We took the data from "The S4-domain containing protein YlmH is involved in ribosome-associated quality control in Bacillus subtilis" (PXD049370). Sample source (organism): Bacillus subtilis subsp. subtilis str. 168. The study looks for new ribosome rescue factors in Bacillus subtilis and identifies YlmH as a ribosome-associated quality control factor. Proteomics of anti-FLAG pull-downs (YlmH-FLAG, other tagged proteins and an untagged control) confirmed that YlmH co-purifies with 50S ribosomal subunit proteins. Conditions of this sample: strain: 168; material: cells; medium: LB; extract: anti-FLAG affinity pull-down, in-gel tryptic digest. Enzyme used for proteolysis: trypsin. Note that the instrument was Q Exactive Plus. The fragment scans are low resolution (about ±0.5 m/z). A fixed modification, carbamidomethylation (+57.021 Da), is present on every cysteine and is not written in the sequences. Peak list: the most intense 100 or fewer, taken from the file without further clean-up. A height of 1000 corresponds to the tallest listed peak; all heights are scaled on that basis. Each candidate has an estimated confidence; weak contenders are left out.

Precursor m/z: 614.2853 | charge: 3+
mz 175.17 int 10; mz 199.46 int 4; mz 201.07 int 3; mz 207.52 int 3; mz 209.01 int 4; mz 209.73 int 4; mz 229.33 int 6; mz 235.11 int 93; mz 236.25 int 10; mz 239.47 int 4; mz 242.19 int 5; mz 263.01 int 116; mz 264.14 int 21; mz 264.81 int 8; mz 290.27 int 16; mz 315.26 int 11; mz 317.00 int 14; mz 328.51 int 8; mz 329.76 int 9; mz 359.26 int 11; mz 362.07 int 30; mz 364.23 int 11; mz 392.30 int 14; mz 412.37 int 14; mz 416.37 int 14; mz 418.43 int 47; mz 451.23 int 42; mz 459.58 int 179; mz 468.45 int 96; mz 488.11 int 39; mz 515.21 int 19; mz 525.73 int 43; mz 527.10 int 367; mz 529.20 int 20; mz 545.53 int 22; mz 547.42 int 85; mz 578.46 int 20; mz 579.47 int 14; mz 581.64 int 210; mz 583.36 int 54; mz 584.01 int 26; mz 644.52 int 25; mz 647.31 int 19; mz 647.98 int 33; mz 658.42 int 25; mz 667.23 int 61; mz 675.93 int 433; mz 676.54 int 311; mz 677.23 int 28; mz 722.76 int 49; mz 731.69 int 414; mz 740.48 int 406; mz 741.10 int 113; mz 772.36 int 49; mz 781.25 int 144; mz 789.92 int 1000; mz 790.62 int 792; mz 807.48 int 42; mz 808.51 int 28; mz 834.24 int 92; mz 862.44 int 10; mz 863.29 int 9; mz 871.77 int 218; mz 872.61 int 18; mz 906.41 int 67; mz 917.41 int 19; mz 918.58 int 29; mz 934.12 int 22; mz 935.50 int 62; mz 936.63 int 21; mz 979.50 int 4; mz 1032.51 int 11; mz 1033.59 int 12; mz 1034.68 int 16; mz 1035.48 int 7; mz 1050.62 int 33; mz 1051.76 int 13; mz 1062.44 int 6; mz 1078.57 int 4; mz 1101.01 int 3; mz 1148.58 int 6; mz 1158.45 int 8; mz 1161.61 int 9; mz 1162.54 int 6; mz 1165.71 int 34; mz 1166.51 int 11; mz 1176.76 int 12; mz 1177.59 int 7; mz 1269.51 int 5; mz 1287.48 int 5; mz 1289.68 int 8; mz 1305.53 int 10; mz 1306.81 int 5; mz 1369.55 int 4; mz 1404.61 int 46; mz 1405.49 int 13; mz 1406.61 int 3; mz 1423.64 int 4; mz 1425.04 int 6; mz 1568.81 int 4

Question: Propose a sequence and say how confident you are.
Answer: VYVEGKDDQMEEKDR
Confidence: 0.99

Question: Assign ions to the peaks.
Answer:
418.43: y3
547.42: y4
807.48: y6
935.50: y7
468.45: y7 2+
1050.62: y8
525.73: y8 2+
675.93: y11 2+
451.23: y11 3+
740.48: y12 2+
789.92: y13 2+
527.10: y13 3+
871.77: y14 2+
581.64: y14 3+
263.01: b2
362.07: b3
906.41: b8
834.24: b14 2+
235.11: a2
459.58: y7-H2O 2+ or y7-NH3 2+
676.54: y5 or b6
781.25: y13-H2O 2+ or y13-NH3 2+
808.51: y6 13C
936.63: y7 13C
1051.76: y8 13C

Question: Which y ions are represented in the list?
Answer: y3, y4, y6, y7, y8, y11, y12, y13 and y14.

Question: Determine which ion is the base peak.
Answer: Ion: y13 2+. m/z: 789.92. Corresponds to the last 13 residues (VEGKDDQMEEKDR), charge 2+.

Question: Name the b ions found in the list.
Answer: b2, b3, b8 and b14.